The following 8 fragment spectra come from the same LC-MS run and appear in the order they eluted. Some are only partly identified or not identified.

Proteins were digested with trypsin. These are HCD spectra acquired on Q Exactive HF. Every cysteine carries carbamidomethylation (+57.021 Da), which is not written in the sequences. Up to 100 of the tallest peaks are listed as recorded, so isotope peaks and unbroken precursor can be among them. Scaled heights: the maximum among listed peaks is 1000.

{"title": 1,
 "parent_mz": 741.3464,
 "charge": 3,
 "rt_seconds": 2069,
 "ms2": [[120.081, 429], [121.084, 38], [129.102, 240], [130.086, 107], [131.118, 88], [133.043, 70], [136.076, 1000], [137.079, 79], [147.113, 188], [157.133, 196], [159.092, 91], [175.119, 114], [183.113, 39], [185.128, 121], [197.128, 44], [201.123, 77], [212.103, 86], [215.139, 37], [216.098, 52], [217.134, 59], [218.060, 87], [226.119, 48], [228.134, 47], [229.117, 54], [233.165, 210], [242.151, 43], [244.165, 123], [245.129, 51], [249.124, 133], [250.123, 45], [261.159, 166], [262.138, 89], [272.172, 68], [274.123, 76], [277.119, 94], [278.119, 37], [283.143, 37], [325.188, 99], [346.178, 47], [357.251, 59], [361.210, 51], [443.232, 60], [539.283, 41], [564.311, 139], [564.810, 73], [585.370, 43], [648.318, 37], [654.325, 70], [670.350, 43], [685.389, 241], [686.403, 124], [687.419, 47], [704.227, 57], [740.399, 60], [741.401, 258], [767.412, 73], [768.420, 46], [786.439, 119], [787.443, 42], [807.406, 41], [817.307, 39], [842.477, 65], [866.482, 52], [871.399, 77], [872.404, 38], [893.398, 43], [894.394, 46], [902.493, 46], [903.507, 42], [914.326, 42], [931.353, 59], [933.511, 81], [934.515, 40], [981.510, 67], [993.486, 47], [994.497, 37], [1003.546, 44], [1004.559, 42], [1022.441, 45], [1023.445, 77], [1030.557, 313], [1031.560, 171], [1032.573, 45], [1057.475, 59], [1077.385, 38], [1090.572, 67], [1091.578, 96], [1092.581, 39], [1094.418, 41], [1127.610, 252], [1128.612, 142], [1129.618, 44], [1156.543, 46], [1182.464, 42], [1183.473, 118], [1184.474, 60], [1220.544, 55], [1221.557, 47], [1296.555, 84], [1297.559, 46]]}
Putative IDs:
1) GCEQNDLNYPPFTPNIVDK picked at isotope +1 (confident)
Elemental formula: C97H145N25O33S
Bonds covered: 12 of 18
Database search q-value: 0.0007
Protein's organism: Gallus gallus
Observed mass: 2221.017 Da (M+1 peak)
Explained peaks:
147.113 → y1
262.138 → y2
361.210 → y3
685.389 → y6
786.439 → y7
933.511 → y8
1030.557 → y9
1127.610 → y10
564.311 → y10(2+)
218.060 → b2
704.227 → b6
817.307 → b7
931.353 → b8
1094.418 → b9
129.102 → y1-18
130.086 → y1-17
993.486 → y17-18(2+)
914.326 → b8-17
1077.385 → b9-17
201.123 → internal DL-28
212.103 → internal PN
217.134 → internal PF-28
228.134 → internal LN
229.117 → internal DL
245.129 → internal PF
249.124 → internal FT
325.188 → internal PNI
346.178 → internal PFT
443.232 → internal PPFT
539.283 → internal PNIVD
654.325 → internal PPFTPN
120.081 → Imm-F
133.043 → Imm-C(cam)
136.076 → Imm-Y
121.084 → Imm-F iso1
137.079 → Imm-Y iso1
564.810 → y10(2+) iso1
787.443 → y7 iso1
934.515 → y8 iso1
1031.560 → y9 iso1
1128.612 → y10 iso1
1129.618 → y10 iso2

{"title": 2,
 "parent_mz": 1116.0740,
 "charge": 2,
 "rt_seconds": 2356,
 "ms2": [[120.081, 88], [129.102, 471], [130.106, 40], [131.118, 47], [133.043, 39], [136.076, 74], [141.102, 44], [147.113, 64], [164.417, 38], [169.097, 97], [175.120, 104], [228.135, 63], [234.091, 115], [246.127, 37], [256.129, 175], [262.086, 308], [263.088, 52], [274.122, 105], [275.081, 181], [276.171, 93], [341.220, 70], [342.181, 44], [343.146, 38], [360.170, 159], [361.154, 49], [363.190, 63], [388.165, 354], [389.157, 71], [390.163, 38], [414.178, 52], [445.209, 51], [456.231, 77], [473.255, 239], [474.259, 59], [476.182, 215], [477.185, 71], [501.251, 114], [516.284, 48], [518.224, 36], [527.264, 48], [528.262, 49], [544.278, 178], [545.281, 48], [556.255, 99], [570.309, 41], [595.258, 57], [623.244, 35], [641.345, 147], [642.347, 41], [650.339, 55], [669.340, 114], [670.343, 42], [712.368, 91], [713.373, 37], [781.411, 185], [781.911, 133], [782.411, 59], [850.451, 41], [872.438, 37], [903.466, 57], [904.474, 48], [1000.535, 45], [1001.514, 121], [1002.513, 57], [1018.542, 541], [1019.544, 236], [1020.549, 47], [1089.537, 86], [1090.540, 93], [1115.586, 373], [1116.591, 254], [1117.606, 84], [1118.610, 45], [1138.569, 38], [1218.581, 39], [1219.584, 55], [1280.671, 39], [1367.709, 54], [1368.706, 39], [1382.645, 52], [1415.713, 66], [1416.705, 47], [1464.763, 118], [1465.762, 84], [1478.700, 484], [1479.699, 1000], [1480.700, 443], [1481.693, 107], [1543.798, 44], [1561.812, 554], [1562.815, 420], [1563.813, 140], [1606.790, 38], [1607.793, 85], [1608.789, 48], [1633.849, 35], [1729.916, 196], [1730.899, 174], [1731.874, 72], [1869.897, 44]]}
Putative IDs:
1) LCGGLPAPPSYVPASLSSLTDK picked at isotope +1 (confident)
Elemental formula: C99H160N24O32S
Bonds covered: 12 of 21
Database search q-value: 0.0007
Protein's organism: Gallus gallus
Observed mass: 2230.133 Da (M+1 peak)
Explained peaks:
147.113 → y1
363.190 → y3
650.339 → y6
850.451 → y8
1018.542 → y10
1280.671 → y12
1367.709 → y13
1464.763 → y14
1561.812 → y15
781.411 → y15(2+)
1729.916 → y17
274.122 → b2
388.165 → b4
501.251 → b5
669.340 → b7
129.102 → y1-18
1000.535 → y10-18
1001.514 → y10-17
1543.798 → y15-18
246.127 → a2
360.170 → a4
473.255 → a5
641.345 → a7
228.135 → internal GGL
256.129 → internal PAS
275.081 → internal CGG
445.209 → internal PPSY
544.278 → internal PPSYV
133.043 → Imm-C(cam)
136.076 → Imm-Y
130.106 → y1-18 iso1
474.259 → a5 iso1
545.281 → internal PPSYV iso1
642.347 → a7 iso1
670.343 → b7 iso1
781.911 → y15(2+) iso1
782.411 → y15(2+) iso2
1002.513 → y10-17 iso1
1019.544 → y10 iso1
1020.549 → y10 iso2
1368.706 → y13 iso1
1465.762 → y14 iso1
1562.815 → y15 iso1
1563.813 → y15 iso2

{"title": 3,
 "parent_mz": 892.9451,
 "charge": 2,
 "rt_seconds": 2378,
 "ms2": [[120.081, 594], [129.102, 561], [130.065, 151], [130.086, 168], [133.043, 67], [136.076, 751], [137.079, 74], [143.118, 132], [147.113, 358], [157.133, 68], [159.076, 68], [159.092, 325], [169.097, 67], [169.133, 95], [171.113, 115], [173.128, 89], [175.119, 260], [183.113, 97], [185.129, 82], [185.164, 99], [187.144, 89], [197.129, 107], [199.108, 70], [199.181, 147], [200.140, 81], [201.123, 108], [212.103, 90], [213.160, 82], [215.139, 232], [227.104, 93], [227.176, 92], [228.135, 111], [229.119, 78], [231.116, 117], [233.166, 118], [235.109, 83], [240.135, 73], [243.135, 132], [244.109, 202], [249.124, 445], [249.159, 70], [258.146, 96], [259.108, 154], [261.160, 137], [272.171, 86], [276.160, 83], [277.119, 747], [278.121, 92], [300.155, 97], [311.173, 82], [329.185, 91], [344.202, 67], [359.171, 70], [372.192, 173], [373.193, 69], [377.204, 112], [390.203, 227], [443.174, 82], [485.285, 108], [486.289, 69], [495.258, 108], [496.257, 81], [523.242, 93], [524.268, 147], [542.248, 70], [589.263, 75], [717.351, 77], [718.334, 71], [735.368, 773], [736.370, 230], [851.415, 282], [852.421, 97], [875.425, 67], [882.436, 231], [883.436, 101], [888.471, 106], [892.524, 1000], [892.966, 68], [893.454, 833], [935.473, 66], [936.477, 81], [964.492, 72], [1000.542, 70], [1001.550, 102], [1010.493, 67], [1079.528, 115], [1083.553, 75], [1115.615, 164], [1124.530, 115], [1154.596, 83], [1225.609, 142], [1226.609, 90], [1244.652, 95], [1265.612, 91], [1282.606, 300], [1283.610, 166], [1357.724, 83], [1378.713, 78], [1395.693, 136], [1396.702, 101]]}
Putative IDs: no reliable match
Observed mass: 1783.876 Da

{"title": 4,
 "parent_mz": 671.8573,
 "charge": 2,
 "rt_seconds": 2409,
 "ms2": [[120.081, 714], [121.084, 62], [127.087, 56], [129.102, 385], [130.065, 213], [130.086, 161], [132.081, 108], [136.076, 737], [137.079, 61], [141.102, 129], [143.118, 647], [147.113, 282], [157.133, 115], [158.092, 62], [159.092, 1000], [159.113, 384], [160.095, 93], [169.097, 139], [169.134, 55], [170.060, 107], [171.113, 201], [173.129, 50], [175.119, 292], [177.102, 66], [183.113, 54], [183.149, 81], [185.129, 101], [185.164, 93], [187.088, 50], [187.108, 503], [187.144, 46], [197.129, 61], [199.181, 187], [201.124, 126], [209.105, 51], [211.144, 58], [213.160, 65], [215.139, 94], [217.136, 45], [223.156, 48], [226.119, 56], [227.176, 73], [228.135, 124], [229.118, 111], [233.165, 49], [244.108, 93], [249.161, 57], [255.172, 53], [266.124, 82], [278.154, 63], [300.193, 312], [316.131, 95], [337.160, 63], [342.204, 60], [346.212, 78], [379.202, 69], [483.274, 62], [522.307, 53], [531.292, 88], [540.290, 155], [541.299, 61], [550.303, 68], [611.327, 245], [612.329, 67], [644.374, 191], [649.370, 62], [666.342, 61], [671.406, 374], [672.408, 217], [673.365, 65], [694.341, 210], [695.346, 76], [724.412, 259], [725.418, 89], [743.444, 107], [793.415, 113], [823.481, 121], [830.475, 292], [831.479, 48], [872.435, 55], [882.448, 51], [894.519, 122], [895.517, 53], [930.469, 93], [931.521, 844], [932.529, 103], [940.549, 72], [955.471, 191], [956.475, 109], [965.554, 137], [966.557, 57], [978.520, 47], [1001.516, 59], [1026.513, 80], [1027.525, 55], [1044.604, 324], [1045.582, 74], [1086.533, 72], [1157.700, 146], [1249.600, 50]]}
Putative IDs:
1) IDLAHVSVETMK (probable)
Elemental formula: C58H99N15O19S
Precursor error: +2.8 ppm
Bonds covered: 8 of 11
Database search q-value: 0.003
Protein's organism: Gallus gallus
Observed mass: 1341.700 Da
Cleavage: one end was not made by the enzyme
Explained peaks:
147.113 → y1
278.154 → y2
379.202 → y3
694.341 → y6
793.415 → y7
930.469 → y8
1001.516 → y9
229.118 → b2
342.204 → b3
550.303 → b5
649.370 → b6
129.102 → y1-18
130.086 → y1-17
201.124 → a2
522.307 → a5
695.346 → y6 iso1

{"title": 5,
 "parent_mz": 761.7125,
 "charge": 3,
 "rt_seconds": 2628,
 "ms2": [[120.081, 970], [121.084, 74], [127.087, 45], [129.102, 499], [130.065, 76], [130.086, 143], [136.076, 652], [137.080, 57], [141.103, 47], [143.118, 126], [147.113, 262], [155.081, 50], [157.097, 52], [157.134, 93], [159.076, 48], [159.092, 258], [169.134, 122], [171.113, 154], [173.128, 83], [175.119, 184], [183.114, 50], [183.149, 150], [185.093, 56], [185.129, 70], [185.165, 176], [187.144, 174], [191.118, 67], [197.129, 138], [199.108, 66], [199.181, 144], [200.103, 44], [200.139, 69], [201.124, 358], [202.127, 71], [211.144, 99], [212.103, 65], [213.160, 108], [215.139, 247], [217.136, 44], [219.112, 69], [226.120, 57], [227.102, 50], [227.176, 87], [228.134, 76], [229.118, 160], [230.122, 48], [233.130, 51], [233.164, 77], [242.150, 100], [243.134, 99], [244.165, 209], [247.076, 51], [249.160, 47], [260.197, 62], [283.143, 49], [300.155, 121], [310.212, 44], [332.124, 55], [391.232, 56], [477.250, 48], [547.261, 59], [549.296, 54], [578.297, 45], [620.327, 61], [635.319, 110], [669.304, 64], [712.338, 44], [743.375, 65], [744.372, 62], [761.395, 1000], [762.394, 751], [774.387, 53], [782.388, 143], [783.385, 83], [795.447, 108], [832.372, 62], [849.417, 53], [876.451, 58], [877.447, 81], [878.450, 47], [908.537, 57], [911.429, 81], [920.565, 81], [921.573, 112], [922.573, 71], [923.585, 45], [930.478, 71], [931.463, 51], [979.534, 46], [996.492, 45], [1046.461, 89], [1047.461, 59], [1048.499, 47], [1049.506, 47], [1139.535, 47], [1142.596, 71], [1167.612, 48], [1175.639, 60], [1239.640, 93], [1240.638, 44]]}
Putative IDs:
1) VIPVIEDDYVDIEFGTGCLK picked at isotope +1 (confident)
Elemental formula: C103H160N22O34S
Bonds covered: 10 of 19
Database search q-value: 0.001
Observed mass: 2282.116 Da (M+1 peak)
Explained peaks:
147.113 → y1
260.197 → y2
477.250 → y4
578.297 → y5
635.319 → y6
782.388 → y7
911.429 → y8
1139.535 → y10
213.160 → b2
310.212 → b3
129.102 → y1-18
130.086 → y1-17
185.165 → a2
120.081 → Imm-F
136.076 → Imm-Y
121.084 → Imm-F iso1
137.080 → Imm-Y iso1
783.385 → y7 iso1

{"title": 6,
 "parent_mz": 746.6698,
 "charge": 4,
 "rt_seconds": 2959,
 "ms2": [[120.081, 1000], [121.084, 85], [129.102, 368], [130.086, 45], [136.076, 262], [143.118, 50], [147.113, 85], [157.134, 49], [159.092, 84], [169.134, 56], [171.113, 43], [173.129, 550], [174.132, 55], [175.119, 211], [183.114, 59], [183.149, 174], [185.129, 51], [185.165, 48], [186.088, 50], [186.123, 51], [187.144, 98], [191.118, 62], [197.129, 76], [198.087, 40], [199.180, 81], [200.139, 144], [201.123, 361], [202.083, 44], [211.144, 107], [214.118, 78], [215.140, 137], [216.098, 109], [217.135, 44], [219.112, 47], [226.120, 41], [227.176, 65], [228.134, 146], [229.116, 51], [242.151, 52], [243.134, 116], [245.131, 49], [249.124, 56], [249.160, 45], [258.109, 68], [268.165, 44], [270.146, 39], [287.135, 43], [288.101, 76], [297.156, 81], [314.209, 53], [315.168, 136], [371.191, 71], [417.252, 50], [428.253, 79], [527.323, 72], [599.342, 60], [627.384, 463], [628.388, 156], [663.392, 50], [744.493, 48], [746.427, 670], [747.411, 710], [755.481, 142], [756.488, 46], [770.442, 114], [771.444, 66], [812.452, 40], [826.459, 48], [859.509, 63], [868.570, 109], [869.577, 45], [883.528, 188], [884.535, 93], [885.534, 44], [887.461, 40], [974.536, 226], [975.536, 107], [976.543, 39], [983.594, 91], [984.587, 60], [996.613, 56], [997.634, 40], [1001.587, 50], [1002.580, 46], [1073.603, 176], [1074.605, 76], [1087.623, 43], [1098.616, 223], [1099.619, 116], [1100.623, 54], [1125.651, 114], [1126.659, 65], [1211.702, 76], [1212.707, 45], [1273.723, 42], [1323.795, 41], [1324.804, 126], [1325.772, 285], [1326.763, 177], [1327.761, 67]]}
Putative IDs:
1) SLLNVKDIIEFANTVNIDDIKPILER picked at isotope +1 (confident)
Elemental formula: C134H224N34O42
Bonds covered: 16 of 25
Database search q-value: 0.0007
Observed mass: 2982.650 Da (M+1 peak)
Explained peaks:
175.119 → y1
417.252 → y3
627.384 → y5
755.481 → y6
868.570 → y7
983.594 → y8
1098.616 → y9
1211.702 → y10
201.123 → b2
314.209 → b3
428.253 → b4
527.323 → b5
770.442 → b7
883.528 → b8
996.613 → b9
1125.651 → b10
287.135 → y2-17
183.114 → b2-18
1325.772 → b12-18
173.129 → a2
183.149 → internal PI-28
186.088 → internal AN
186.123 → internal NV-28
191.118 → internal FA-28
198.087 → internal NT-18
199.180 → internal LL-28
200.139 → internal LN-28
211.144 → internal PI
214.118 → internal NV
215.140 → internal IE-28
216.098 → internal NT
219.112 → internal FA
227.176 → internal LL
228.134 → internal LN
243.134 → internal IE
297.156 → internal NTV-18
315.168 → internal NTV
120.081 → Imm-F
121.084 → Imm-F iso1
174.132 → a2 iso1
628.388 → y5 iso1
756.488 → y6 iso1
771.444 → b7 iso1
869.577 → y7 iso1
884.535 → b8 iso1
885.534 → b8 iso2
1099.619 → y9 iso1
1100.623 → y9 iso2
1126.659 → b10 iso1
1212.707 → y10 iso1

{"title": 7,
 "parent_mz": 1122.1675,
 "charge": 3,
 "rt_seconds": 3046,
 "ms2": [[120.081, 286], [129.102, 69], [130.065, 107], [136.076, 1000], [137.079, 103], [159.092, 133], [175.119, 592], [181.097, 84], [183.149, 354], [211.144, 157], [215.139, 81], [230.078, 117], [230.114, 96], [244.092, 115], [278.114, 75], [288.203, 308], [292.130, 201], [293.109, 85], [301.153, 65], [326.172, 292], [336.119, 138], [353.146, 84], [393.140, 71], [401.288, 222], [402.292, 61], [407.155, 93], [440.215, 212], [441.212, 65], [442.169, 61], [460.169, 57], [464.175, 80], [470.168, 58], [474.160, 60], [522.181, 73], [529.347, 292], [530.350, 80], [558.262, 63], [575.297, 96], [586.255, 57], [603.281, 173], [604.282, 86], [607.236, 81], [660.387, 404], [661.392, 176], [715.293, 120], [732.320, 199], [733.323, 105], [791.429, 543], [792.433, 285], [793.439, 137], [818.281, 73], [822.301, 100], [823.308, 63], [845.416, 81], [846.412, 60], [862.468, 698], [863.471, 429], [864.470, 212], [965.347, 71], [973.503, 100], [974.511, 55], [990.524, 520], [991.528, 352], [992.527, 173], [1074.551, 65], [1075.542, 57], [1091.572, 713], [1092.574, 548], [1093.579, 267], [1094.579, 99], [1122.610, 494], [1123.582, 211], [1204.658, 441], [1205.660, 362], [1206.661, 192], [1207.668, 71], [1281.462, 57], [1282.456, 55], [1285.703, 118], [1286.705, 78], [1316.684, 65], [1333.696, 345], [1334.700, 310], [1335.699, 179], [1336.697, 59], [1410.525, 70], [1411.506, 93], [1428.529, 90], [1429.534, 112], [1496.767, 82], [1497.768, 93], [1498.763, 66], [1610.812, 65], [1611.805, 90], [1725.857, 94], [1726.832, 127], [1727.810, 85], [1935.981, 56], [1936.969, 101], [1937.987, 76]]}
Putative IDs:
1) GDYQN(+0.98)GWDTDQFPIDNYELTQAMMQIIR picked at isotope +1 (probable)
Elemental formula: C147H215N37O50S2
Bonds covered: 19 of 27
Observed mass: 3363.481 Da (M+1 peak)
Explained peaks:
175.119 → y1
288.203 → y2
401.288 → y3
529.347 → y4
660.387 → y5
791.429 → y6
862.468 → y7
990.524 → y8
1091.572 → y9
1204.658 → y10
1333.696 → y11
1496.767 → y12
1610.812 → y13
1725.857 → y14
1935.981 → y16
336.119 → b3
464.175 → b4
822.301 → b7
1281.462 → b11
1428.529 → b12
973.503 → y8-17
1074.551 → y9-17
1316.684 → y11-17
1410.525 → b12-18
1411.506 → b12-17
183.149 → internal PI-28
211.144 → internal PI
215.139 → internal LT
230.078 → internal DN
230.114 → internal TQ
244.092 → internal QN(+0.98)
278.114 → internal NY
292.130 → internal YQ
301.153 → internal TQA
326.172 → internal PID
393.140 → internal DNY
407.155 → internal DYQ
440.215 → internal PIDN
460.169 → internal DTDQ
474.160 → internal N(+0.98)GWD
522.181 → internal DYQN(+0.98)
603.281 → internal PIDNY
732.320 → internal PIDNYE
120.081 → Imm-F
136.076 → Imm-Y
159.092 → Imm-W
137.079 → Imm-Y iso1
402.292 → y3 iso1
530.350 → y4 iso1
604.282 → internal PIDNY iso1
661.392 → y5 iso1
733.323 → internal PIDNYE iso1
792.433 → y6 iso1
793.439 → y6 iso2
823.308 → b7 iso1
863.471 → y7 iso1
864.470 → y7 iso2
974.511 → y8-17 iso1
991.528 → y8 iso1
992.527 → y8 iso2
1092.574 → y9 iso1
1093.579 → y9 iso2
1094.579 → y9 iso3
1205.660 → y10 iso1
1206.661 → y10 iso2
1207.668 → y10 iso3
1282.456 → b11 iso1
1334.700 → y11 iso1
1335.699 → y11 iso2
1336.697 → y11 iso3
1429.534 → b12 iso1
1497.768 → y12 iso1
1498.763 → y12 iso2
1611.805 → y13 iso1
1936.969 → y16 iso1
1937.987 → y16 iso2

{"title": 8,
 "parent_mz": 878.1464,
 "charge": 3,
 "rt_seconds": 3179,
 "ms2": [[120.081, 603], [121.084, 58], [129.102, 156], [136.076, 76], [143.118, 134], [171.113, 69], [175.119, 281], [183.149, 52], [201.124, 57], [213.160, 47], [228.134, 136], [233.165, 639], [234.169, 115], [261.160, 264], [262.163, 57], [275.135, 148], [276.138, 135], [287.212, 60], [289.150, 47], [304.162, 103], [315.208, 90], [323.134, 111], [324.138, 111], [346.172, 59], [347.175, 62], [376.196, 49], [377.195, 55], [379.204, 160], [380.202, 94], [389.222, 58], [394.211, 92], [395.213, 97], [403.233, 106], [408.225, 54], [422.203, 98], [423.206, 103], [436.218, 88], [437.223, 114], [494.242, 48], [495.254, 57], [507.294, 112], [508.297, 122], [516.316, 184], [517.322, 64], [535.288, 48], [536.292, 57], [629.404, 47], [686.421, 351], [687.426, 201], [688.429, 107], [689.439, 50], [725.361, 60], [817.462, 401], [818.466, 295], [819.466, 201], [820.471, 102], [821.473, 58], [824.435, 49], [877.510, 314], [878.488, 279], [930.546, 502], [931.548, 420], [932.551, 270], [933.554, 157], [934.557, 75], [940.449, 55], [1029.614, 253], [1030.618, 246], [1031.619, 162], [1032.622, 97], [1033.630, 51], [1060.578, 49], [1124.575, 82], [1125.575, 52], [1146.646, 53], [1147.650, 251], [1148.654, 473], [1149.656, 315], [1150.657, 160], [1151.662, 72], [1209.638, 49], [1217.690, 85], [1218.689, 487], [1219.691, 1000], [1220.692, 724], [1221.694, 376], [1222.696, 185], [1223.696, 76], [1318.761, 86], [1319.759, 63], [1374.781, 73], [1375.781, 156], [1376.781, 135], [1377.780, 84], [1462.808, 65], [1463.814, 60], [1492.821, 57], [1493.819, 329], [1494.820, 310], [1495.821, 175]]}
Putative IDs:
1) GLGANVVITEVDPIKAIEAVFDGFR picked at isotope +2 (probable)
Elemental formula: C120H192N30O36
Bonds covered: 7 of 24
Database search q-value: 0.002
Observed mass: 2631.417 Da (M+2 peak)
Explained peaks:
175.119 → y1
379.204 → y3
940.449 → y8
1124.575 → y10
1462.808 → y13
171.113 → b2
228.134 → b3
495.254 → b6-17
1060.578 → b21-17(2+)
143.118 → a2
120.081 → Imm-F
121.084 → Imm-F iso1
1125.575 → y10 iso1
1463.814 → y13 iso1